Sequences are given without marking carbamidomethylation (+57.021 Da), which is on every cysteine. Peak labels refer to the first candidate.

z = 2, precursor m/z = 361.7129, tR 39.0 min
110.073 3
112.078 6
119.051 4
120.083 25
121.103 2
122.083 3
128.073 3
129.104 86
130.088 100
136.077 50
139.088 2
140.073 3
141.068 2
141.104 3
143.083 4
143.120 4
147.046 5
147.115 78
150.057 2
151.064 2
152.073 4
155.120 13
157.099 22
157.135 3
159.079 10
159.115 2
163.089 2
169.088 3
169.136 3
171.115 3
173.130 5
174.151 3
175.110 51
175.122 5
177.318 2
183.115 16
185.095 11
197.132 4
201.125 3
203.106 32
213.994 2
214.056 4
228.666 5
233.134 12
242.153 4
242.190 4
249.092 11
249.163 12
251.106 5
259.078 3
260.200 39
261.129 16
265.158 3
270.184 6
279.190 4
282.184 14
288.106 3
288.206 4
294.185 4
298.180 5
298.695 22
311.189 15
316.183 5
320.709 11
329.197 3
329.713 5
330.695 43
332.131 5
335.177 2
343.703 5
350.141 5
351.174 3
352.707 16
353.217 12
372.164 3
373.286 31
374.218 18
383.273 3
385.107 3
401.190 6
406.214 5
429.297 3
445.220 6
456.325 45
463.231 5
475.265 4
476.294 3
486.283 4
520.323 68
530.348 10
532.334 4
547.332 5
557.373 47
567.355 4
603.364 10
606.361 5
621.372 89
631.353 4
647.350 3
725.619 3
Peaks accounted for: y1 +K at 147.12 | y2 +L at 260.20 | y3 +L at 373.29 | y4 +M[+15.9949] at 520.32 | y5 +T at 621.37 | y5^2 at 311.19 | b2 +TT at 203.11 | b3 +M[+15.9949] at 350.14 | b4 +L at 463.23 | y1-H2O at 129.10 | y1-NH3 at 130.09 | y2-H2O at 242.19 | y4-CH4SO at 456.33 | y5-CH4SO at 557.37 | y5-H2O at 603.36 | y5-CH4SO^2 at 279.19 | b2-H2O at 185.10 | b3-H2O at 332.13 | b4-H2O at 445.22 | a2 at 175.11 | precursor-CH4SO^2 at 329.71 | precursor-H2O^2 at 352.71 | int(M[+15.9949]L-CO) at 233.13 | int(TM[+15.9949]) at 249.09 | int(M[+15.9949]L) at 261.13 | int(M[+15.9949]LL) at 374.22 | int(TM[+15.9949]LL) at 475.27
Peptide call: TTM[+15.9949]LLK
Confidence in the match: 98%
Elemental formula: C31H59N7O10S
Calculated monoisotopic mass: 721.4044 Da
Intensity explained: 63%
Bond coverage: 5 of 5
Protein's organism: Homo sapiens
Observed mass: 721.411 Da
Order not shown by the fragments: none

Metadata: Sample from Homo sapiens. Enzyme: trypsin. The fragments were produced by HCD.